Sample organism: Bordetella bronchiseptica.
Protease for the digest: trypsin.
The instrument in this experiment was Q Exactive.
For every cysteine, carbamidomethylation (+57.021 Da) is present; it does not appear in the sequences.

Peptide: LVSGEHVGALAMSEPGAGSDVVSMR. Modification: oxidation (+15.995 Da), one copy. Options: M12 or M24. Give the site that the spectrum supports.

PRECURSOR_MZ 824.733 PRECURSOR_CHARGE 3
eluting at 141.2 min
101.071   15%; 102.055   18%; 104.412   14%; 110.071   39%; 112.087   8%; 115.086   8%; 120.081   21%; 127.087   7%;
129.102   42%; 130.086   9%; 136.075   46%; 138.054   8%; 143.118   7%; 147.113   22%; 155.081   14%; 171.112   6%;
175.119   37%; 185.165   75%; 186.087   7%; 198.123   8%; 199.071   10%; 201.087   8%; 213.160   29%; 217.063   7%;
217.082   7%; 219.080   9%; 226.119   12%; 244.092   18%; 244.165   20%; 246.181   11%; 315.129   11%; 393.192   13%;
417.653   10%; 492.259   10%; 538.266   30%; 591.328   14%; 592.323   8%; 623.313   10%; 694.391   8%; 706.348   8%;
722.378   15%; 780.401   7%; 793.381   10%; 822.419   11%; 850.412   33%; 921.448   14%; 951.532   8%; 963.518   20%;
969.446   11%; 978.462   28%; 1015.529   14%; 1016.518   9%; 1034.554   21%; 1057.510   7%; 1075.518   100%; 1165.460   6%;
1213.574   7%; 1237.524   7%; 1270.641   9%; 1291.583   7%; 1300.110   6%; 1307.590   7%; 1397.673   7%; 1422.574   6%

The site that agrees with y11++ at 538.266, y8 at 850.412 and y11 at 1075.518 is M12 and not M24. The modification is on M12: LVSGEHVGALAM[+15.9949]SEPGAGSDVVSMR.

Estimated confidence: 0.99
Explained peaks: {"immonium E": 102.055, "immonium H": 110.071, "immonium R-NH3": 112.087, "internal PG-CO": 127.087, "internal PG": 155.081, "y1": 175.119, "a2": 185.165, "internal GAG": 186.087, "internal SE-H2O": 199.071, "b2": 213.160, "internal SE": 217.082, "internal AM[+15.9949]": 219.080, "internal PGA": 226.119, "y3": 393.192, "y4": 492.259, "y11++": 538.266, "y5": 591.328, "b6": 623.313, "a7": 694.391, "y6": 706.348, "b7": 722.378, "y7": 793.381, "y8": 850.412, "y9": 921.448, "b10": 963.518, "y10": 978.462, "b11": 1034.554, "y11-H2O": 1057.510, "y11": 1075.518, "y13": 1291.583, "b14": 1397.673}